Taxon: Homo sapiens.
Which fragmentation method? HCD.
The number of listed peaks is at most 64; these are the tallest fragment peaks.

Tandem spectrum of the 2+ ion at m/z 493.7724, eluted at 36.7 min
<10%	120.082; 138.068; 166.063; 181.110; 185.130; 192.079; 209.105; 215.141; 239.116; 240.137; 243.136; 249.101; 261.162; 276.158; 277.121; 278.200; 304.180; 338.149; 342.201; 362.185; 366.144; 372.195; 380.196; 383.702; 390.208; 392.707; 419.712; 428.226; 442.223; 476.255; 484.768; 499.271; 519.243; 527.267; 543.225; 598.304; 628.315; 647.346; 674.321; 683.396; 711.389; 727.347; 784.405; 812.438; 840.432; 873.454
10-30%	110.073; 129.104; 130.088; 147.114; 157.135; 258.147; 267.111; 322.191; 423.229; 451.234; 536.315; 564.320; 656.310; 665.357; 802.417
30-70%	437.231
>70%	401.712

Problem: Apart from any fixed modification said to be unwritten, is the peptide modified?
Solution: No, none to report.

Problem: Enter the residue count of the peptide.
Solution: 8 residues.

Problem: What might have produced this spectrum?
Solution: LAHEIFEK
Match probability: 99%
Other candidates: none in contention

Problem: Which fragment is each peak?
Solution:
- 110.073: H immonium
- 120.082: F immonium
- 129.104: y1-H2O
- 130.088: y1-NH3
- 147.114: y1
- 157.135: a2
- 181.110: internal AH-CO
- 185.130: b2
- 209.105: internal AH
- 215.141: internal EI-CO
- 239.116: internal HE-CO
- 243.136: internal EI
- 249.101: internal HE-H2O
- 258.147: y2-H2O
- 261.162: internal IF
- 267.111: internal HE
- 276.158: y2
- 277.121: internal FE
- 304.180: b3-H2O
- 322.191: b3
- 338.149: internal AHE
- 362.185: internal HEI-H2O
- 372.195: internal EIF-H2O
- 380.196: internal HEI
- 390.208: internal EIF
- 392.707: y6-H2O²⁺
- 401.712: y6²⁺
- 423.229: y3
- 428.226: y7-H2O²⁺
- 437.231: y7²⁺
- 451.234: b4
- 484.768: parent-H2O²⁺
- 527.267: internal HEIF
- 536.315: y4
- 564.320: b5
- 647.346: y5-H2O
- 665.357: y5
- 683.396: a6
- 711.389: b6
- 784.405: y6-H2O
- 802.417: y6
- 812.438: a7
- 840.432: b7
- 873.454: y7

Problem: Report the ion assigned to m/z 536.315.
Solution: m/z 536.315: y4, the last 4 residues (IFEK), charge 1+.

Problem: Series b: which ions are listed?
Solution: b2, b3, b4, b5, b6 and b7.

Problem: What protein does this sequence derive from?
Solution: ATP-dependent RNA helicase SUPV3L1, mitochondrial (SUPV3L1, Q8IYB8), residues 236 to 243.

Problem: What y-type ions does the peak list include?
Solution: y1, y2, y3, y4, y5, y6 and y7.